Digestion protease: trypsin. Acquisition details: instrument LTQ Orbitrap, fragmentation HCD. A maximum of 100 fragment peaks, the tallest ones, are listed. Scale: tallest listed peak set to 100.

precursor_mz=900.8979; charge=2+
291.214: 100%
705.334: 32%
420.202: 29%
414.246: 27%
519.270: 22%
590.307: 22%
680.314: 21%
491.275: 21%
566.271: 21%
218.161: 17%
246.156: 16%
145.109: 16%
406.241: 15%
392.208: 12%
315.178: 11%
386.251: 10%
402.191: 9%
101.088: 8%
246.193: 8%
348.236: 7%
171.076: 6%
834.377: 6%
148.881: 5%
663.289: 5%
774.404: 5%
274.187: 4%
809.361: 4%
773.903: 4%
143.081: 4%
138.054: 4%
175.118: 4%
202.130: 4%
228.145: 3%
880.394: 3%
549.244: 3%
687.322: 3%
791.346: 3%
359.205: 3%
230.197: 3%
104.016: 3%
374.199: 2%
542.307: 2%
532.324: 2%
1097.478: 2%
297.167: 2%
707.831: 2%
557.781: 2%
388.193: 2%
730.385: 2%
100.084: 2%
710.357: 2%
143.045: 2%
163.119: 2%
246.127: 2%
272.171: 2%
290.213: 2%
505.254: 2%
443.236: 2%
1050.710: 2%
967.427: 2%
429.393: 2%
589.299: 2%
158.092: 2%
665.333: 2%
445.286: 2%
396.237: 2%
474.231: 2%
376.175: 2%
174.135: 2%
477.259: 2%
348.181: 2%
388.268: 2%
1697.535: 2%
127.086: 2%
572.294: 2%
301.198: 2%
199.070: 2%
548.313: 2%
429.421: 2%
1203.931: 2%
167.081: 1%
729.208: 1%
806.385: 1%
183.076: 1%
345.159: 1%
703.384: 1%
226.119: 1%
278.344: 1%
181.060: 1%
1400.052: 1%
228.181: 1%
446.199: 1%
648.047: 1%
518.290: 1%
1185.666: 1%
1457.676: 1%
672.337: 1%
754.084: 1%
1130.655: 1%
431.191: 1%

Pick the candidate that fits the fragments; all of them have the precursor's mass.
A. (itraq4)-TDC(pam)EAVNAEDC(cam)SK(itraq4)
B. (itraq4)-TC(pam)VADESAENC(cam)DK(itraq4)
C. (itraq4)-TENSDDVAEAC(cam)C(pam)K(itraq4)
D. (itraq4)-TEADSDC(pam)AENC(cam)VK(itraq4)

Best fit: B
Matched b and y ions stand at 4 for A, 13 for B, 2 for C and 2 for D.

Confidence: 0.90
Fragment matches: 291.214 = y1, 406.241 = y2, 566.271 = y3, 680.314 = y4, 809.361 = y5, 880.394 = y6, 967.427 = y7, 246.156 = b1, 420.202 = b2, 519.270 = b3, 590.307 = b4, 705.334 = b5, 834.377 = b6, 274.187 = y1-NH3, 549.244 = y3-NH3, 663.289 = y4-NH3, 791.346 = y5-H2O, 402.191 = b2-H2O, 572.294 = b4-H2O, 687.322 = b5-H2O, 218.161 = a1, 392.208 = a2, 491.275 = a3, 806.385 = a6, 345.159 = internal-C(pam)VA, 145.109 = intact tag